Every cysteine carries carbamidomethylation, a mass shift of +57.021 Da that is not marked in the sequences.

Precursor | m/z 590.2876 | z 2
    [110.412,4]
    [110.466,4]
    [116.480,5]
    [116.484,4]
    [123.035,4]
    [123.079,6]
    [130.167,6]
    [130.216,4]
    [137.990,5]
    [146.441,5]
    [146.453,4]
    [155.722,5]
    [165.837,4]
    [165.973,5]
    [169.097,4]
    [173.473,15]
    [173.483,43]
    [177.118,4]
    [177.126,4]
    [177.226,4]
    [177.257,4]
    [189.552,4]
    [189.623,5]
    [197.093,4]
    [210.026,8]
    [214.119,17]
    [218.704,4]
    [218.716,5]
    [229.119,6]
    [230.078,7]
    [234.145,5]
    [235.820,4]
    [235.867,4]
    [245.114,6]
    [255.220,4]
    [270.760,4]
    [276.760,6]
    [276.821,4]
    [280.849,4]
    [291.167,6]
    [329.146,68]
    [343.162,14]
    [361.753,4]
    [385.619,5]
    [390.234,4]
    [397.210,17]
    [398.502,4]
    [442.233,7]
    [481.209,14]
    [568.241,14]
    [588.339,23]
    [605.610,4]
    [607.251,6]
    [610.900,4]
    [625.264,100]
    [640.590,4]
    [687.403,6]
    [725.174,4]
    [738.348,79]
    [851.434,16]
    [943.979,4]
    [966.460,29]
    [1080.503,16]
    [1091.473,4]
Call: VNDLLGSSCSK (prob. 99%)
PTMs: only the fixed ones
Formula: C47H82N14O19S
Precursor error: +0.4 ppm
Explained intensity: 57%
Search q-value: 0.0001
From protein: Glycolate oxidase iron-sulfur subunit (DVU_3028, Q726S8)
Stretches of unproven order: S8-C9, S10-K11
Peak assignments: 234.145 is y2, 481.209 is y4, 568.241 is y5, 625.264 is y6, 738.348 is y7, 851.434 is y8, 966.460 is y9, 1080.503 is y10, 214.119 is b2, 329.146 is b3, 442.233 is b4, 607.251 is y6-H2O, 197.093 is b2-NH3, 229.119 is DL internal, 230.078 is ND internal, 343.162 is NDL internal

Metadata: The analysed material came from Nitratidesulfovibrio vulgaris str. Hildenborough. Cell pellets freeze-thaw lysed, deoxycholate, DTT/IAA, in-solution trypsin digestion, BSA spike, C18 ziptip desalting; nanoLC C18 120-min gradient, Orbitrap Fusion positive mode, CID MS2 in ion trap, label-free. Conditions of this sample: strain: Hildenborough DSM 644; material: whole cell pellet; treatment: no sulfamethoxazole; dose: 0 µM; medium: hydrogen, acetate, sulfate; time: day 31, late stationary phase; extract: tryptic digest of crude extract. The peptides come from proteins digested with trypsin. Fragment spectra were generated by HCD and measured on Orbitrap Fusion.